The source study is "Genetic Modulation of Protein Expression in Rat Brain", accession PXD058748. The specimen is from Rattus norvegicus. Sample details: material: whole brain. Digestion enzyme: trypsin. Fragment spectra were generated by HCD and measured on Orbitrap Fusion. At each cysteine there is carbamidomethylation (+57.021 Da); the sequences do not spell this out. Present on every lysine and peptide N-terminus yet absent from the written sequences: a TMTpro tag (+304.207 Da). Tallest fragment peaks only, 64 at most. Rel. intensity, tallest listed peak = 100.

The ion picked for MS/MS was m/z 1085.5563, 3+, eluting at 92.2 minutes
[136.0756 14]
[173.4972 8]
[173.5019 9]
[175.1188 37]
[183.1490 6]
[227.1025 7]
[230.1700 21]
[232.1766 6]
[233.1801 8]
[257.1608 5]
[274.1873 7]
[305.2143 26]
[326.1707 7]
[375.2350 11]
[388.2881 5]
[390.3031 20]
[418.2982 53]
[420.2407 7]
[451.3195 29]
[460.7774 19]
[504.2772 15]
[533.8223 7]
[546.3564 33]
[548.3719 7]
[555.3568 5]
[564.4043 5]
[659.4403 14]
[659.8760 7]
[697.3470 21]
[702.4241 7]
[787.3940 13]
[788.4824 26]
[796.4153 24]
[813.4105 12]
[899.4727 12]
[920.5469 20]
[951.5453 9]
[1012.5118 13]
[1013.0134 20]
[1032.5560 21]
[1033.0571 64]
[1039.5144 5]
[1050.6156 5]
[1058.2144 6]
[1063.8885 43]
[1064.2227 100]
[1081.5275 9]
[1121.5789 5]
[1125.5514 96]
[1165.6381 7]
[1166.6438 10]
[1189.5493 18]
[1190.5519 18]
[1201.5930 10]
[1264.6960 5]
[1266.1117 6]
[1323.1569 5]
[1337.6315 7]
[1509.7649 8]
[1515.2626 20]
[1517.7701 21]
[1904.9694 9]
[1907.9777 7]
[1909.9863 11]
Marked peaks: 136.08 is imm. Y; 175.12 is y1+; 257.16 is y2-NH3+; 274.19 is y2+; 305.21 is intact tag; 390.30 is a1+; 418.30 is b1+; 546.36 is b2+; 659.44 is b3+; 788.48 is b4+; 951.55 is b5+; 1032.56 is b15++; 1050.62 is b6+; 1064.22 is prec-CH4SO+++; 1165.64 is b7+; 1166.64 is b7+ 13C
Candidate: LQLEYVDVVFANRPDSNTPM(+15.99)EEIVR
Confidence: high, 90%
Precursor error: -4.4 ppm
Backbone bonds with an ion: 10 of 24
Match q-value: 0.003
Protein match: Voltage-gated potassium channel subunit beta-1 (Kcnab1, P63144)
Observed mass: 3253.647 Da
Order taken from the database: V8-D15, S16-I23